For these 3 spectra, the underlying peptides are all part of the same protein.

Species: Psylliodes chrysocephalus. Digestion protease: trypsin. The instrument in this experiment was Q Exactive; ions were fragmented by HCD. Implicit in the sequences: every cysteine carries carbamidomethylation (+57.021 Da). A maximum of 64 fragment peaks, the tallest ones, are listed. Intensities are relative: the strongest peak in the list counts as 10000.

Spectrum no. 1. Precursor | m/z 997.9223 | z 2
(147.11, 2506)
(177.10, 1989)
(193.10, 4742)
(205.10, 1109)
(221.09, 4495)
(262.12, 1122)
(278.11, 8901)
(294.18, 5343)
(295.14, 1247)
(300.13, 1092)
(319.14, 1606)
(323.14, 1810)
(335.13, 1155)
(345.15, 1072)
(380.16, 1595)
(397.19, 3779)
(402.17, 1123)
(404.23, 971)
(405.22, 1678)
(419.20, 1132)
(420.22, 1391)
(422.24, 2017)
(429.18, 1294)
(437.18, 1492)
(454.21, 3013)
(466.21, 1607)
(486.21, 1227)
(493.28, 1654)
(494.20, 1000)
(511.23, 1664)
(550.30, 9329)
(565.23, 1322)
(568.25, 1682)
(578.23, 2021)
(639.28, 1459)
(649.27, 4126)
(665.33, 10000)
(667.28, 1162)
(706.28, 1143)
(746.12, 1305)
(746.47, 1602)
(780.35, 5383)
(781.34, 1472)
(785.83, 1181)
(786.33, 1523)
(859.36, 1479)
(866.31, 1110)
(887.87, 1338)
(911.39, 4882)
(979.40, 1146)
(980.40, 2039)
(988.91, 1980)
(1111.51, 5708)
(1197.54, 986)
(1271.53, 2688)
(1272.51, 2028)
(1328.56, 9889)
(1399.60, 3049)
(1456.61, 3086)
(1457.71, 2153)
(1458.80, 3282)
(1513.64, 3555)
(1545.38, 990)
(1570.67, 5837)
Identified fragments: y1 = 147.11, internal GF-CO = 177.10, a2 = 193.10, internal GF = 205.10, b2 = 221.09, b3 = 278.11, y2 = 294.18, internal GFGG = 319.14, y3-NH3 = 405.22, y3 = 422.24, y4 = 493.28, y5 = 550.30, b7-H2O = 578.23, a8 = 639.28, b8-H2O = 649.27, y6 = 665.33, b8 = 667.28, y7 = 780.35, y16++ = 785.83, y16++ M+1 = 786.33, y17++ = 859.36, y8 = 911.39, b11-H2O = 979.40, prec-H2O++ = 988.91, y10 = 1111.51, y11 = 1271.53, y12 = 1328.56, y13 = 1399.60, y14 = 1456.61, y15 = 1513.64, y16 = 1570.67
Rank 1: GYGFGGGAGCLSMDDGAQFK
Certainty: near certain, 99%

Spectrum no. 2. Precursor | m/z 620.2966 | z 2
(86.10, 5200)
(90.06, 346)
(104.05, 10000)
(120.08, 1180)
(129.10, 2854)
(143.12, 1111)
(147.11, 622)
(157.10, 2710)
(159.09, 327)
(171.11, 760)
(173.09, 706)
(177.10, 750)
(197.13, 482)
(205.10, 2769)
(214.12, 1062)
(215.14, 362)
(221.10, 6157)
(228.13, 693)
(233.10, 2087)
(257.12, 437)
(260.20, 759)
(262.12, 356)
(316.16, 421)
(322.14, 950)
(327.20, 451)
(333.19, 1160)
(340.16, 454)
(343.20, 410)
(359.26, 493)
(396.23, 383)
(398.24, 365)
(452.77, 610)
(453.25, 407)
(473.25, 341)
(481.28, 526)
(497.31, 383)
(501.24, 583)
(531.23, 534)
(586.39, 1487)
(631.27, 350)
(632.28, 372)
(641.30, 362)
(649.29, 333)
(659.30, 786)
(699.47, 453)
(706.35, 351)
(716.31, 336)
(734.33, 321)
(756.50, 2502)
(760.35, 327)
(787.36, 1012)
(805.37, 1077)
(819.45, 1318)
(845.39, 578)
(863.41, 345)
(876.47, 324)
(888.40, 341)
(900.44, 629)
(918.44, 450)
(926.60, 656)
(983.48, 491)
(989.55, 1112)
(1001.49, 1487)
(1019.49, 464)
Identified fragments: immonium L/I = 86.10, y1 = 90.06, immonium M = 104.05, immonium F = 120.08, a2 = 129.10, b2 = 157.10, internal LT-H2O = 197.13, internal TM-CO = 205.10, b3 = 214.12, internal LT = 215.14, y2 = 221.10, internal TM = 233.10, internal GAGA = 257.12, internal GFG = 262.12, y3 = 322.14, internal GALT = 343.20, b6-H2O = 531.23, b9-H2O = 716.31, b9 = 734.33, b10-H2O = 787.36, b10 = 805.37, b11-H2O = 900.44, b11 = 918.44, b12-H2O = 1001.49, b12 = 1019.49
Rank 1: GVGFGMGAGALTMA
Certainty: near certain, 99%

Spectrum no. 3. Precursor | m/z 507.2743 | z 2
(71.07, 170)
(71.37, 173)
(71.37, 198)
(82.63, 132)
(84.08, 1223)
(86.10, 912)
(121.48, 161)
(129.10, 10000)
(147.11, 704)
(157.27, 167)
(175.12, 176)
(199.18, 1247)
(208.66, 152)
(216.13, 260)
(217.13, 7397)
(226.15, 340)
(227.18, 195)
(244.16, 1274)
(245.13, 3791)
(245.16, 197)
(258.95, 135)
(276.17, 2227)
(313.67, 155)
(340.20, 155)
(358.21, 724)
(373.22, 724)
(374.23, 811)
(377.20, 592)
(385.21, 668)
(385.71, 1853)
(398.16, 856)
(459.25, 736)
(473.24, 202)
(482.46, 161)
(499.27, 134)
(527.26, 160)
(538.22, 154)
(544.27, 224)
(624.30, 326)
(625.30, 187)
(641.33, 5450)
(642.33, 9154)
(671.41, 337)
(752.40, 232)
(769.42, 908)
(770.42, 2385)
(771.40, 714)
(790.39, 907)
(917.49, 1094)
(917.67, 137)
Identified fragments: immonium K-NH3 = 84.08, y1-H2O = 129.10, y1 = 147.11, a2 = 217.13, y2-H2O = 226.15, y2 = 244.16, b2 = 245.13, y3-H2O = 340.20, y3 = 358.21, b3 = 373.22, y7++ = 385.21, internal PADN = 398.16, y4 = 473.24, y5 = 544.27, y6-NH3 = 624.30, y6 = 641.33, y7-NH3 = 752.40, y7 = 769.42
Rank 1: PFKPADNPK
Certainty: near certain, 99%

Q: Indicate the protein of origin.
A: LIM zinc-binding domain-containing protein (PSYICH_LOCUS7590, A0A9P0CQ77).

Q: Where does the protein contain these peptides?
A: PFKPADNPK (2-10), GYGFGGGAGCLSMDDGAQFK (71-90), GVGFGMGAGALTMA (478-491).

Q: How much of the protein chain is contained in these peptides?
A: 9% coverage, from 43 of 491 residues.